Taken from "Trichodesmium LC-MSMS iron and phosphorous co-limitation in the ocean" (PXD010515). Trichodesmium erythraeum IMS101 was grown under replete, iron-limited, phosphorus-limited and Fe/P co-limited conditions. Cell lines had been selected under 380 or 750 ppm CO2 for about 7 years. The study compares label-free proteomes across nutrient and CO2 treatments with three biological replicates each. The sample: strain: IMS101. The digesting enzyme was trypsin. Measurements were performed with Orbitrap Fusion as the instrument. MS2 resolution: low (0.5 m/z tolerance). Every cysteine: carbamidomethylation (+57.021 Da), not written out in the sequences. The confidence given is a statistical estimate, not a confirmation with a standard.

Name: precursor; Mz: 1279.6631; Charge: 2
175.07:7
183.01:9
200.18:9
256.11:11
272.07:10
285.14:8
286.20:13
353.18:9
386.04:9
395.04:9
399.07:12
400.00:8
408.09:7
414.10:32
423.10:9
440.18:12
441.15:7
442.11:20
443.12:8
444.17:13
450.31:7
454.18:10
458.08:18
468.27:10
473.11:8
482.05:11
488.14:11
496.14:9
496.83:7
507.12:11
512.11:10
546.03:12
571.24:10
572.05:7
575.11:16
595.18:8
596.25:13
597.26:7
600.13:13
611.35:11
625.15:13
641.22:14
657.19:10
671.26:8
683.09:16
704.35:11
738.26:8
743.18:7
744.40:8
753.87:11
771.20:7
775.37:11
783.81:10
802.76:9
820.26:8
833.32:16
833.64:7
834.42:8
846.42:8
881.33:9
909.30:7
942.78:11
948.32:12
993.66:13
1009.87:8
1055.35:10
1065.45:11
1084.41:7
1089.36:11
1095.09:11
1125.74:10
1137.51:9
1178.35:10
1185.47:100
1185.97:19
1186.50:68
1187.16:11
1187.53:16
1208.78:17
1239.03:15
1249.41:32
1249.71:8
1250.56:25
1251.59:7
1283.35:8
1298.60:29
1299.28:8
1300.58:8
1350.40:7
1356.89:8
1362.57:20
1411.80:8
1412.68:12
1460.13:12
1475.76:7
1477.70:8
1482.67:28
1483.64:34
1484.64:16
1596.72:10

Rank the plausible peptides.
GLDGVQAEELAILPGM[Oxidation]DEIFGLVR
Chance of being right: 99%

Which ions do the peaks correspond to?
- y1, 175.07
- y4, 444.17
- y6, 704.35
- y7, 833.32
- y8, 948.32
- y11, 1249.41
- y12, 1362.57
- y13, 1475.76
- y13++, 738.26
- b5, 442.11
- b7, 641.22
- y2-H2O, 256.11
- y22-H2O++, 1185.47
- b9-H2O, 881.33
- b11-H2O, 1065.45
- a5, 414.10
- a11, 1055.35
- b5 isotope, 443.12

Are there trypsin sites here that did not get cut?
No.

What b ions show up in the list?
b5 and b7.

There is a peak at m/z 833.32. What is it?
m/z 833.32 is identified as y7, representing the last 7 residues (EIFGLVR), charge 1+.